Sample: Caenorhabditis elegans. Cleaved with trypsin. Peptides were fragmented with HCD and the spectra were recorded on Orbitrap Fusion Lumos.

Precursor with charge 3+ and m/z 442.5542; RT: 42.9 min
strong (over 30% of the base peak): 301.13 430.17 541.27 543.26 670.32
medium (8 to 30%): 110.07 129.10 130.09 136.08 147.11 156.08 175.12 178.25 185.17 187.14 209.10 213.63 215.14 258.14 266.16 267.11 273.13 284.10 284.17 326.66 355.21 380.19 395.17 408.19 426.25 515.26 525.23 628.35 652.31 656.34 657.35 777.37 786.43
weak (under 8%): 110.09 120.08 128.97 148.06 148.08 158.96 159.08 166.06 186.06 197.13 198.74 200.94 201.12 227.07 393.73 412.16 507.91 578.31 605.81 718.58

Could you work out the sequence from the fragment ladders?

Precursor: m/z 442.5542; charge: 3+; neutral mass: 1324.641 Da.

For the y series, read from the C-terminus and start from water plus a proton (19.018):
y1 147.11: +128.09 = K
y2 284.17: +137.06 = H
y3 355.21: +71.04 = A
y4 426.25: +71.04 = A
y5 541.27: +115.02 = D
y6 670.32: +129.05 = E
Remainder from the last y ion to MH+: 655.33 = an unassigned stretch

b ladder from the N-terminus, baseline proton = 1.007:
b2 301.13: +300.12 = possibly H + Y, or N + W (order not shown)
b3 430.17: +129.04 = E
b4 543.26: +113.09 = L/I
b5 656.34: +113.08 = L/I

Putting the steps together: (300.12 Da)ELLEDAAHK. This is not a full sequence. Any L could be I.

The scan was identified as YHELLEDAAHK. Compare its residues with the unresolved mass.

- YH: calculated 300.122, observed 300.12
Calculated mass 1324.641 Da; observed 1324.641 Da.

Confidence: almost certain, 99%
Marked peaks: [(110.07, "immonium H"), (129.10, "y1-H2O"), (130.09, "y1-NH3"), (136.08, "immonium Y"), (147.11, "y1"), (209.10, "int(AH)"), (213.63, "y4^2+"), (266.16, "y2-H2O"), (267.11, "int(HE)"), (273.13, "a2"), (284.17, "y2"), (301.13, "b2"), (326.66, "y6-H2O^2+"), (355.21, "y3"), (380.19, "int(HEL)"), (395.17, "int(DAAH)"), (412.16, "b3-H2O"), (426.25, "y4"), (430.17, "b3"), (515.26, "a4"), (541.27, "y5"), (543.26, "b4"), (628.35, "a5"), (652.31, "y6-H2O"), (656.34, "b5"), (670.32, "y6")]